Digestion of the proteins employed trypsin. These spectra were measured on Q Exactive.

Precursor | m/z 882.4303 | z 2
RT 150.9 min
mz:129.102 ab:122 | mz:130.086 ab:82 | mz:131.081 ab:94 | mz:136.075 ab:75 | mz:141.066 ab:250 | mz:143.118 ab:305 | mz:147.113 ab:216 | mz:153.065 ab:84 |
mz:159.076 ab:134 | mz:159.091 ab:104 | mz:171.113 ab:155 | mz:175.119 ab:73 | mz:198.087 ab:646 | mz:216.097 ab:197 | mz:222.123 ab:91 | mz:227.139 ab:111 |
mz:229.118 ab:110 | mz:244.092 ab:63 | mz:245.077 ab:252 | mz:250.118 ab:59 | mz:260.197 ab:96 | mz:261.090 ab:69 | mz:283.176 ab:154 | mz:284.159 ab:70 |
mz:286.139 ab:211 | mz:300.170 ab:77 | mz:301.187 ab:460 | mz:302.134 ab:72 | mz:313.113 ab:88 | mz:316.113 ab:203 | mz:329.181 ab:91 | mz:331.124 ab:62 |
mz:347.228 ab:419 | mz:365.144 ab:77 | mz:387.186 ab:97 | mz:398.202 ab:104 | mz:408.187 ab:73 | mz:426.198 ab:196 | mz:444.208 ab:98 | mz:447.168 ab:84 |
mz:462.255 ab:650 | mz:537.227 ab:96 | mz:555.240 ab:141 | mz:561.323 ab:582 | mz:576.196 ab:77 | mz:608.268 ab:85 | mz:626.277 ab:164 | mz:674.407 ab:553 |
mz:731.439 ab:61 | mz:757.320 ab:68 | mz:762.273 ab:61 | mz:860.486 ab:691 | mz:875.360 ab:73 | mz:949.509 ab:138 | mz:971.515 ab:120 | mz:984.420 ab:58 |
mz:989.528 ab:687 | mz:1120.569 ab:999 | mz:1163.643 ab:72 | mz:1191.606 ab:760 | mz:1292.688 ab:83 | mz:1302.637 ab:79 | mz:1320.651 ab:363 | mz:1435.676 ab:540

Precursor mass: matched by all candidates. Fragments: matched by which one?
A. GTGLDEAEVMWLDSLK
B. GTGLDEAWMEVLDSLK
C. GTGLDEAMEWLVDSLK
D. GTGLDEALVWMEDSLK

GTGLDEAMEWLVDSLK, listed as C.

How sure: secure, 99%
Assignments: y1-H2O+ = 129.10 | y1-NH3+ = 130.09 | a2+ = 131.08 | b2-H2O+ = 141.07 | GL-CO internal = 143.12 | y1+ = 147.11 | b2+ = 159.08 | immonium W = 159.09 | GL internal = 171.11 | b3-H2O+ = 198.09 | b3+ = 216.10 | LD internal = 229.12 | DE internal = 245.08 | y2+ = 260.20 | ME internal = 261.09 | GLD internal = 286.14 | WL internal = 300.17 | a4+ = 301.19 | VDS internal = 302.13 | DEA internal = 316.11 | b4+ = 329.18 | y3+ = 347.23 | TGLD internal = 387.19 | b5-H2O+ = 426.20 | b5+ = 444.21 | MEW internal = 447.17 | y4+ = 462.26 | b6-H2O+ = 555.24 | y5+ = 561.32 | b7-H2O+ = 626.28 | y6+ = 674.41 | b8-H2O+ = 757.32 | y7+ = 860.49 | y8-H2O+ = 971.52 | y8+ = 989.53 | y9+ = 1120.57 | y10+ = 1191.61 | y11-H2O+ = 1302.64 | y11+ = 1320.65 | y12+ = 1435.68